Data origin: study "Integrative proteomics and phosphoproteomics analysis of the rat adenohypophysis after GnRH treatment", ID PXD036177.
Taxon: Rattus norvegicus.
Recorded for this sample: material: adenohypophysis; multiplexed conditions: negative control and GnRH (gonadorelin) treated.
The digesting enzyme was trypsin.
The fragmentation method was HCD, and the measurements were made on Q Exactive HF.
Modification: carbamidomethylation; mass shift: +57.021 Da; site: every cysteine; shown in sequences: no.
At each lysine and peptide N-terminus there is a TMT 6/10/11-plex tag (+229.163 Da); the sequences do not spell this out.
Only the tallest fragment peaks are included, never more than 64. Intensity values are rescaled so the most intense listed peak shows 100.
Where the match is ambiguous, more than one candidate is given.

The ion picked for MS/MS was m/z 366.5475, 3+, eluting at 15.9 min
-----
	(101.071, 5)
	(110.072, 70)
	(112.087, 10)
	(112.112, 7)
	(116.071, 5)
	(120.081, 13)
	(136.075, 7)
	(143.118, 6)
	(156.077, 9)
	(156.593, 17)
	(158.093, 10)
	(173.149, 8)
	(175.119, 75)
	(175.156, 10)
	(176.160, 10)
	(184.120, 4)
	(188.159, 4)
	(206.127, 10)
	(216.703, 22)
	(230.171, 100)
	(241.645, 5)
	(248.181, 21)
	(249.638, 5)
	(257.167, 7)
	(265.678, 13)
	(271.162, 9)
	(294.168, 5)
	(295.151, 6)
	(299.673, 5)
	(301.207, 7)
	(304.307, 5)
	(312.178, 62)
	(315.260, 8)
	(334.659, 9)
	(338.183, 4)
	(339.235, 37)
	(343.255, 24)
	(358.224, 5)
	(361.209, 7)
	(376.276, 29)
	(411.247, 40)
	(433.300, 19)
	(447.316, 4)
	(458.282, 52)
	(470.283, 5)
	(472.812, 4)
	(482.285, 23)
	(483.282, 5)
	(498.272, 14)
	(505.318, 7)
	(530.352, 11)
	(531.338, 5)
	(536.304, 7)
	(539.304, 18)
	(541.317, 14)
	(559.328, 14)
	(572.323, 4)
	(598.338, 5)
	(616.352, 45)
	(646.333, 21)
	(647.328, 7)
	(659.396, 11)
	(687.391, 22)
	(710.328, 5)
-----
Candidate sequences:
* LDTGAVHR [confident, 99%]
Molecular formula: C44[13C]4H81N14[15N]O14
Calculated monoisotopic mass: 1096.6192 Da
Precursor error: +1.3 ppm
Intensity explained: 63%
Cleavages seen: 7 of 7
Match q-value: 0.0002
Residues the ladder does not order: none
Interpreted peaks: {"110.072": "Imm-H", "112.087": "Imm-R-NH3", "156.593": "y2++", "158.093": "y1-NH3+", "175.119": "y1+", "206.127": "y3++", "230.171": "cleaved tag", "241.645": "y4++", "294.168": "y2-H2O+", "295.151": "y2-NH3+", "312.178": "y2+", "315.260": "a1+", "343.255": "b1+", "411.247": "y3+", "458.282": "b2+", "482.285": "y4+", "531.338": "a3+", "539.304": "y5+", "541.317": "b3-H2O+", "559.328": "b3+", "598.338": "b4-H2O+", "616.352": "b4+", "659.396": "a5+", "687.391": "b5+"}